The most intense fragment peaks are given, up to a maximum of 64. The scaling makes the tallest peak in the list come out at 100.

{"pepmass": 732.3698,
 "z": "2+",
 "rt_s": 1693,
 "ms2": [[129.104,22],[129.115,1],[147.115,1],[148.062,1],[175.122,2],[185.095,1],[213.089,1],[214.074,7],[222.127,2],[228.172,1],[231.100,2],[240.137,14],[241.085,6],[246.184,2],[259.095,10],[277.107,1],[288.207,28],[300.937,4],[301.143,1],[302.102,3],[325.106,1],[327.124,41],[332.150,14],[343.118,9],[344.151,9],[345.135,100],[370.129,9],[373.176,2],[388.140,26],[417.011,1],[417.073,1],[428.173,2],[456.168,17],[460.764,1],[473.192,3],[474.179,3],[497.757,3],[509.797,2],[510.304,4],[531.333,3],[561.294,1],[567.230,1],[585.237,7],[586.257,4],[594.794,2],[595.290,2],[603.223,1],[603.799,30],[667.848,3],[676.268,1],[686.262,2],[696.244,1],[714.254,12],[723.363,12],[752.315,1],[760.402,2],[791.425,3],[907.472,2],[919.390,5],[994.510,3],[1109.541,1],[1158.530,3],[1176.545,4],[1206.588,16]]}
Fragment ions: 175.12 y1 +R | 288.21 y2 +I | 531.33 y4 +KD | 760.40 y6 +ND | 907.47 y7 +F | 994.51 y8 +S | 497.76 y8^2+ | 1109.54 y9 +D | 1206.59 y10 +P | 603.80 y10^2+ | 667.85 y11^2+ +K | 1176.55 b10 | 594.79 y10-H2O^2+ | 595.29 y10-NH3^2+ | 240.14 b2-H2O | 344.15 b6-NH3^2+ | 1158.53 b10-H2O | 723.36 precursor-H2O^2+ | 676.27 int(PDSFND) | 129.12 R immonium
Top candidate: EKPDSFNDKDIR [almost certain, 99%]
Explained intensity: 29%
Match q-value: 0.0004
Observed mass: 1462.725 Da
Specificity: one end was not made by the enzyme

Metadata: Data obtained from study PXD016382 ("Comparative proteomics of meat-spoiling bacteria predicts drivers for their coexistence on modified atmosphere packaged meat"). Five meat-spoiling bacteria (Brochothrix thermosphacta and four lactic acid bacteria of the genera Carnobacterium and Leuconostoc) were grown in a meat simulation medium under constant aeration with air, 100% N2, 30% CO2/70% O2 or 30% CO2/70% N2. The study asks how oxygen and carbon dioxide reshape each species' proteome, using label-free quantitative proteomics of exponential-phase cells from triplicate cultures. Conditions of this sample: material: bacterial cells; medium: meat simulation medium; time: exponential growth phase. The proteins had been digested by trypsin. Acquisition: HCD on Q Exactive HF-X.